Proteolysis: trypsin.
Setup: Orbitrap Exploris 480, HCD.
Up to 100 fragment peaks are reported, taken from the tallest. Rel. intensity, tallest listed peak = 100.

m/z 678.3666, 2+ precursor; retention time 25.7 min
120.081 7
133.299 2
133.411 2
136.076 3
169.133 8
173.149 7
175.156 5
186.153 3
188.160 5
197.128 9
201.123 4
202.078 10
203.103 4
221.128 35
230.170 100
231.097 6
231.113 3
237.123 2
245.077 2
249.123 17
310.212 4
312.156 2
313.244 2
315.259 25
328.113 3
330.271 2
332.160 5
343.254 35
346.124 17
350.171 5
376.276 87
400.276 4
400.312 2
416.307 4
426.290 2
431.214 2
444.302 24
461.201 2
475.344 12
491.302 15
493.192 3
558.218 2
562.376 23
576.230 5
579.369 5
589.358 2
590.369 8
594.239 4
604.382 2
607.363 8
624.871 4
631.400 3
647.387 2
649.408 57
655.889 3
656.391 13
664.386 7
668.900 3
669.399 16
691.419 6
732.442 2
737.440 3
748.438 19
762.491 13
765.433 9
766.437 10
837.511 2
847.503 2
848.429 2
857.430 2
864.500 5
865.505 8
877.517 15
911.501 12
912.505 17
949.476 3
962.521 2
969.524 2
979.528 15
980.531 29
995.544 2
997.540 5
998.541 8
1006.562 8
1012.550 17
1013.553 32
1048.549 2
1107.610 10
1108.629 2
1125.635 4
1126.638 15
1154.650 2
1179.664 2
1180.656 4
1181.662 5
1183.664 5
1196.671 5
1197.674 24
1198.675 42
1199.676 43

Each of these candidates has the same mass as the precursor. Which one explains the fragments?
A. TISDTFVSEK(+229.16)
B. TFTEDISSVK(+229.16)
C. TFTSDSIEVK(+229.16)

Final answer: B, TFTEDISSVK(+229.16).

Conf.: confident, 99%
Ion assignments: {"230.170": "cleaved tag", "376.276": "y1", "649.408": "y4", "221.128": "a2", "562.376": "y3", "346.124": "int. TED", "249.123": "b2", "877.517": "y6", "762.491": "y5", "475.344": "y2", "1107.610": "y8", "1006.562": "y7", "120.081": "F immonium", "576.230": "b5-18", "350.171": "b3", "332.160": "b3-18", "594.239": "b5", "493.192": "int. FTED", "631.400": "y4-18", "328.113": "int. TED-18", "231.113": "b2-18", "461.201": "b4-18"}